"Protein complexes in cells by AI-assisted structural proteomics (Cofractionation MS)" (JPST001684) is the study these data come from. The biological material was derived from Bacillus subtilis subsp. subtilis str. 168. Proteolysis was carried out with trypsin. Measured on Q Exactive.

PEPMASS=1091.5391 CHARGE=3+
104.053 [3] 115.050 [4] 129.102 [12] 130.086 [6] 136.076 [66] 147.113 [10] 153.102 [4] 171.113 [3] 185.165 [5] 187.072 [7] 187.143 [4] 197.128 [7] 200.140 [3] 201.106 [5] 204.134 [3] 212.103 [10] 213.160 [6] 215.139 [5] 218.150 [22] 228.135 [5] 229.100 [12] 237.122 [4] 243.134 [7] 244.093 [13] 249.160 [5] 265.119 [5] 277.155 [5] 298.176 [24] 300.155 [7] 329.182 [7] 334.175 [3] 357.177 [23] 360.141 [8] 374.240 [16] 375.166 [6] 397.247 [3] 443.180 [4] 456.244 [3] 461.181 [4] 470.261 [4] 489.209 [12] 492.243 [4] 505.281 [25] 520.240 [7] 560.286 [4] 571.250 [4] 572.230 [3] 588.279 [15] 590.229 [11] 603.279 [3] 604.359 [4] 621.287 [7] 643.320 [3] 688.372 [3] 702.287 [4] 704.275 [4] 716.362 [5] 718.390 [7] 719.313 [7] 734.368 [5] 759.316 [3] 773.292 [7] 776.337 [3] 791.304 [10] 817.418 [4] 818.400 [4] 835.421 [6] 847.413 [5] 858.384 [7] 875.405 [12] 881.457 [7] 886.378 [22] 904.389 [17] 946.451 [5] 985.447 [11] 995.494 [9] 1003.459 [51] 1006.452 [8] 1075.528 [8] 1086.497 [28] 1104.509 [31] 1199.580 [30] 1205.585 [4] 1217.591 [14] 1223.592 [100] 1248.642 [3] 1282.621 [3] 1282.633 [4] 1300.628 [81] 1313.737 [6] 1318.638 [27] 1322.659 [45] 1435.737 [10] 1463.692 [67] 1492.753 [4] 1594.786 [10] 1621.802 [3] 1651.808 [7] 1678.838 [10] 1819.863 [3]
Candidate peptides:
* PMMTEGGSIVTLTYLGGELVMPNYNVMGVAK [secure]
Mass error: -1.4 ppm; Share of listed intensity explained: 83%; Backbone bonds with an ion: 22 of 30; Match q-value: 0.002; Protein's organism: Bacillus subtilis; Observed mass: 3271.595 Da
Explained peaks: 1223.59 [y11], 1300.63 [b13-H2O], 1463.69 [b14-H2O], 136.08 [imm. Y], 1003.46 [b10], 1322.66 [y12], 1104.51 [b11], 1199.58 [b12-H2O], 1086.50 [b11-H2O], 1318.64 [b13], 505.28 [y5], 357.18 [internal LGGE], 218.15 [y2], 886.38 [b9-H2O], 904.39 [b9], 374.24 [y4], 588.28 [internal PNYNV], 1217.59 [b12], 244.09 [internal EGG], 489.21 [internal PNYN], 229.10 [b2], 129.10 [y1-H2O], 985.45 [b10-H2O], 590.23 [b5], 147.11 [y1], 212.10 [internal PN], 791.30 [b8], 1435.74 [y13], 1678.84 [y16], 1594.79 [b15], 995.49 [y9], 1075.53 [y10-NH3], 360.14 [b3], 187.07 [internal EG], 773.29 [b8-H2O], 718.39 [y7], 1651.81 [b16], 881.46 [y8], 197.13 [internal TL-H2O], 300.16 [internal GEL], 243.13 [internal EL], 213.16 [internal IV], 375.17 [internal PNY], 130.09 [y1-NH3], 201.11 [a2], 277.16 [internal YL], 265.12 [internal TY], 215.14 [internal TL], 185.17 [internal IV-CO], 249.16 [internal YL-CO], 228.14 [internal LGG], 187.14 [internal TL-CO], 443.18 [b4-H2O], 237.12 [internal TY-CO], 115.05 [internal GG], 704.28 [b7], 1819.86 [b18-H2O], 104.05 [imm. M], 334.18 [internal YLG], 200.14 [y2-H2O], 1621.80 [y15], 171.11 [internal LG]